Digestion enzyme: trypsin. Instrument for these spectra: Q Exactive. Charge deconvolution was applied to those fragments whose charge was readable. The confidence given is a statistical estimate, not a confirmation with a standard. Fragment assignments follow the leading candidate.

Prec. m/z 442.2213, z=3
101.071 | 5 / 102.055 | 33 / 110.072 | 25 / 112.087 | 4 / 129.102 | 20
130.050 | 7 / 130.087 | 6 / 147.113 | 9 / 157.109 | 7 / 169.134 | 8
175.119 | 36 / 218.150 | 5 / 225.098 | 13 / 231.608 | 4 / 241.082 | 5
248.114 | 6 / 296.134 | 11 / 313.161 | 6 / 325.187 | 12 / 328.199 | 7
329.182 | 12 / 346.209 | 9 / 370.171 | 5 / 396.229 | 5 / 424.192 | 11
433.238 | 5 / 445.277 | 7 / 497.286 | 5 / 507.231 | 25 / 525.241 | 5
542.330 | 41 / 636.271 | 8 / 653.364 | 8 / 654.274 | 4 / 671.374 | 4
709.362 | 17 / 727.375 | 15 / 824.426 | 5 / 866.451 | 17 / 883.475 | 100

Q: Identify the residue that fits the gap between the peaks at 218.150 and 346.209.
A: They sit 128.059 apart, and that matches glutamine (Q) (residue mass 128.059).

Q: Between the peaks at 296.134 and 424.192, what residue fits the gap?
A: Difference 128.058, in line with glutamine (Q) (residue mass 128.059).

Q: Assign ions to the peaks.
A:
y5+	542.330
Imm-E	102.055
Imm-H	110.072
b5-H2O+	507.231
y1-H2O+	129.102
b2+	225.098
y3-NH3+	329.182
int PVQ	325.187
b3+	296.134
b4+	424.192
y1+	147.113
y3+	346.209
b6-H2O+	636.271
y6-H2O+	653.364
y3-H2O+	328.199
y4+	445.277
y1-NH3+	130.087
Imm-Q	101.071
y2+	218.150
b5+	525.241
y6+	671.374

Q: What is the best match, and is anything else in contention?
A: HSAQTEEPVQAK, 99%

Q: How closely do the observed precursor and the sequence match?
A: The calculated m/z equals 442.2212; accordingly, the error equals +0.1 ppm.

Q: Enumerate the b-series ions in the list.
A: b2, b3, b4 and b5.

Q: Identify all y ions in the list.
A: y1, y2, y3, y4, y5 and y6.